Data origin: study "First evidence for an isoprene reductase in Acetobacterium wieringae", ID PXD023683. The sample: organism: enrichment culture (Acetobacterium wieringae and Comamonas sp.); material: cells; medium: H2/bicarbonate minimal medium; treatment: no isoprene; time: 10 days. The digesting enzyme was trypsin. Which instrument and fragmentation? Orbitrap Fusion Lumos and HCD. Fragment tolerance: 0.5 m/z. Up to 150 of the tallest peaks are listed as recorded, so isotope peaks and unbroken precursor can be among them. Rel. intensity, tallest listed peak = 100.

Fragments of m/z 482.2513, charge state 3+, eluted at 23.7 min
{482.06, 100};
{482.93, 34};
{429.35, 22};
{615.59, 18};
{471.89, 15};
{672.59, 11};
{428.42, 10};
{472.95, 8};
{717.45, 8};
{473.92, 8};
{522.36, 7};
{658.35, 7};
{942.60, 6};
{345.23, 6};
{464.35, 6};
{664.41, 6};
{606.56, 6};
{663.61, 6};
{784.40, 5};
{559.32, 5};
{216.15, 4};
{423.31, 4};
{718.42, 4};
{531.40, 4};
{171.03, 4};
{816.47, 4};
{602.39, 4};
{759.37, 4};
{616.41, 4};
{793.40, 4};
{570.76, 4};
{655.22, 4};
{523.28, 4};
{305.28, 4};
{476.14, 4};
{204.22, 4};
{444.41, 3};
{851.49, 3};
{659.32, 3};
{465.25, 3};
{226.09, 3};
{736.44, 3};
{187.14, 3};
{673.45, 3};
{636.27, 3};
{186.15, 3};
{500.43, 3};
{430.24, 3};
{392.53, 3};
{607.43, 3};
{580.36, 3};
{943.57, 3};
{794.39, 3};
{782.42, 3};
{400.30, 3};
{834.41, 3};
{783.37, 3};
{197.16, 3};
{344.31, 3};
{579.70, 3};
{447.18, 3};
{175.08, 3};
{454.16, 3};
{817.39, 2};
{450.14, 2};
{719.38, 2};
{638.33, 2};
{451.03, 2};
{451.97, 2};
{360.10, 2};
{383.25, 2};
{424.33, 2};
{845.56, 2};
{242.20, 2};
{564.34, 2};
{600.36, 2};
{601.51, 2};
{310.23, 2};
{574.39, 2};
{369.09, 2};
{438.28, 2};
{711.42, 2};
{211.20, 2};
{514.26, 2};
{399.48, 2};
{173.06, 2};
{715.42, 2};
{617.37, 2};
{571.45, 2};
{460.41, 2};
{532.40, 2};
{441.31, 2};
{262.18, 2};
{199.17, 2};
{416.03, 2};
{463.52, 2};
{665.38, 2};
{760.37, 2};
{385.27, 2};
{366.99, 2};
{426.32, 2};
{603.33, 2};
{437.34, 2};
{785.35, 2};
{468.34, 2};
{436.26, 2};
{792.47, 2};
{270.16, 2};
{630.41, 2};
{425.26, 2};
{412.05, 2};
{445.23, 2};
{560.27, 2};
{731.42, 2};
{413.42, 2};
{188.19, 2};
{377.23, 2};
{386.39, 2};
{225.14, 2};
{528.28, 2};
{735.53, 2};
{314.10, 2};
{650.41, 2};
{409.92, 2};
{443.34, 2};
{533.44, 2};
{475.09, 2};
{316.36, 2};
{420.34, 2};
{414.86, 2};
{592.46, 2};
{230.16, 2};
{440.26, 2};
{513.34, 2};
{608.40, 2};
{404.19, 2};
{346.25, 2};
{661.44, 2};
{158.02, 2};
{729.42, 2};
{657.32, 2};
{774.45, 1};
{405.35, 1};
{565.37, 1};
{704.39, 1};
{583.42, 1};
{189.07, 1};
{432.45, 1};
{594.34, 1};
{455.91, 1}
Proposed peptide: TNADTPKDASVAVR [almost certain, 99%]
PTMs: none; Elemental formula: C59H101N19O23; Theoretical neutral mass: 1443.7318 Da; Precursor error: +0.2 ppm; Bonds covered: 11 of 13; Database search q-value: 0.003
Peak annotations: y1 (175.08), b2-NH3 (199.17), b2 (216.15), b3-NH3 (270.16), y3 (345.23), y8++ (423.31), y4-H2O (426.32), y4 (444.41), y9++ (471.89), y10++ (522.36), y5 (531.40), b6 (600.36), y6 (602.39), y6 isotope (603.33), y12++ (615.59), y13++ (672.59), y7 (717.45), y7 isotope (718.42), y8 (845.56), y9 (942.60), y9 isotope (943.57)